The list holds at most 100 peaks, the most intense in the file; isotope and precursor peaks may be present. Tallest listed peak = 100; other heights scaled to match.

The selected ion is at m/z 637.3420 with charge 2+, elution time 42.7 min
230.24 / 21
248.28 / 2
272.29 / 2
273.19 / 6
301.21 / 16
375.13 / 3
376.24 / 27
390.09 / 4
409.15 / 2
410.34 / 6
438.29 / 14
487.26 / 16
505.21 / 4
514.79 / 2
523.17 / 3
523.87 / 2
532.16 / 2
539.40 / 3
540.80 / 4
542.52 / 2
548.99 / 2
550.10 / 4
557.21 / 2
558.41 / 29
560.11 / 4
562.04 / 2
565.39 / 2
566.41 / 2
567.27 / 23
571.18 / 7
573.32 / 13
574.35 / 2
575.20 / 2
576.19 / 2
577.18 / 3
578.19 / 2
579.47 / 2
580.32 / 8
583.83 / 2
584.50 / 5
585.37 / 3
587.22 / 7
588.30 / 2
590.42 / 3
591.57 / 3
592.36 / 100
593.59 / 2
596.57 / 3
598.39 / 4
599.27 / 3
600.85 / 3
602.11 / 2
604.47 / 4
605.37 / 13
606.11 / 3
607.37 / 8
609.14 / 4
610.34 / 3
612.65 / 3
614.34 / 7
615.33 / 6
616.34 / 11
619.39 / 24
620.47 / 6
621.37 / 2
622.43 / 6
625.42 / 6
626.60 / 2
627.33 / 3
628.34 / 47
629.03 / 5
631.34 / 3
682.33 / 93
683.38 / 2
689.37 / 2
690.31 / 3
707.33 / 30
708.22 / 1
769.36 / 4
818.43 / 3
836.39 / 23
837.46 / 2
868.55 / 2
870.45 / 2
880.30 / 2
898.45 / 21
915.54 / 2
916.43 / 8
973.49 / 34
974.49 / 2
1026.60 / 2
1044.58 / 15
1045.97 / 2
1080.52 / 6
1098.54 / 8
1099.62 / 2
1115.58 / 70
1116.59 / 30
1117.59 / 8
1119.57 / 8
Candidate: (tmt)-AHEDSEK(tmt)
Match confidence: very high, 99%
Other contenders: none
Elemental formula: C48[13C]8H90N12[15N]2O19
Matched intensity: 51%
Backbone bonds with an ion: 6 of 6
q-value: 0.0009
Order taken from the database: none
Peak assignments: 273.19 a(1), 301.21 b(1), 376.24 y(1), 410.34 a(2), 438.29 b(2), 487.26 y(2)-18 or y(6)^2, 539.40 a(3), 567.27 b(3), 592.36 y(3), 628.34 p-18^2, 682.33 b(4), 683.38 b(4)+i, 689.37 y(4)-18, 690.31 y(4)-17, 707.33 y(4), 708.22 y(4)+i, 769.36 b(5), 818.43 y(5)-18, 836.39 y(5), 837.46 y(5)+i, 870.45 a(6), 880.30 b(6)-18, 898.45 b(6), 973.49 y(6), 974.49 y(6)+i

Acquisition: Source species: Rattus norvegicus. Recorded for this sample: strain: Han Wistar (RjHan:WI); time: 12 weeks on diet; diet: CDAA and CSAA animals mixed in one TMT plex. Digestion of the proteins employed trypsin. Measured on Orbitrap Fusion Lumos (CID). Fragments were measured at unit resolution, so match them within 0.5 m/z.